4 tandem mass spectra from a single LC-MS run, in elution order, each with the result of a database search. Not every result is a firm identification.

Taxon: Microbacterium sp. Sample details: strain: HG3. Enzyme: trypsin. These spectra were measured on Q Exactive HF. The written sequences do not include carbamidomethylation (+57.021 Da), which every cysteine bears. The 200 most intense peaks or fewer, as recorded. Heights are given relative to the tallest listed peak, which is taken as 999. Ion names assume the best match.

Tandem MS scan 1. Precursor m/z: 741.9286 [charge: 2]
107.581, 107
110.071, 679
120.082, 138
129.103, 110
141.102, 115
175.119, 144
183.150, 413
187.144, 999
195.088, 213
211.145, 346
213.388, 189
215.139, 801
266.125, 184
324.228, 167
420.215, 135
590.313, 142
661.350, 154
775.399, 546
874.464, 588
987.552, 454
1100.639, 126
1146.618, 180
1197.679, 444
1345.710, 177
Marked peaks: 129.103 = y1-H2O; 183.150 = internal-PL-CO; 187.144 = a2; 211.145 = internal-PL; 215.139 = b2; 324.228 = internal-PLL; 420.215 = y4; 590.313 = y6; 661.350 = y7; 775.399 = y8; 874.464 = y9; 987.552 = y10; 1100.639 = y11; 1197.679 = y12
Candidate peptides:
1) TIAPLLVNAGISADK | secure
Molecular formula: C66H115N17O21

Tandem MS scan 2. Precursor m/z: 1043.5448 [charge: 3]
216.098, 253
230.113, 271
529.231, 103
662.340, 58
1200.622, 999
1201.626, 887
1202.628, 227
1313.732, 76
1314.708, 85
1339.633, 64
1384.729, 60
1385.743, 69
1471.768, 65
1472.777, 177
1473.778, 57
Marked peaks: 216.098 = b2; 230.113 = internal-ASA; 529.231 = b5-H2O; 662.340 = y6; 1200.622 = y11; 1201.626 = y11 isotope; 1202.628 = y11 2nd isotope; 1384.729 = y13; 1385.743 = y13 isotope; 1471.768 = y14
Candidate peptides:
1) NTETTPIAVTAETASAVSAIPNVEVTTVADR | uncertain

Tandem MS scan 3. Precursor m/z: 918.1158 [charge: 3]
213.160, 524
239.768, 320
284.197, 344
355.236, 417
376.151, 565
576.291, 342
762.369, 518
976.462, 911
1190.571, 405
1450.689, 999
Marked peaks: 213.160 = b2; 284.197 = b3; 355.236 = b4; 376.151 = internal-DPY; 576.291 = y5; 762.369 = y6; 976.462 = y8; 1190.571 = y10; 1450.689 = y12
Candidate peptides:
1) VLAAIGTTNAQFDPYDVDVWMNGVR | probable
Molecular formula: C123H186N32O38S

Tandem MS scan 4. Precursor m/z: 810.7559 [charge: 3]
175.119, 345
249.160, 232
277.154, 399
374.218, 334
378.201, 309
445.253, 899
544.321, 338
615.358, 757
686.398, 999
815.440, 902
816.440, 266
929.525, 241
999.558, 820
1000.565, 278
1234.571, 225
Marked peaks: 175.119 = y1; 249.160 = a2; 277.154 = b2; 374.218 = y3; 378.201 = b3; 445.253 = y4; 544.321 = y5; 615.358 = y6; 686.398 = y7; 815.440 = y8; 816.440 = y8 isotope; 999.558 = y10; 1000.565 = y10 isotope
Candidate peptides:
1) YLTPDGSIAEEGVVALEAAVAQAR | probable
Molecular formula: C106H172N28O37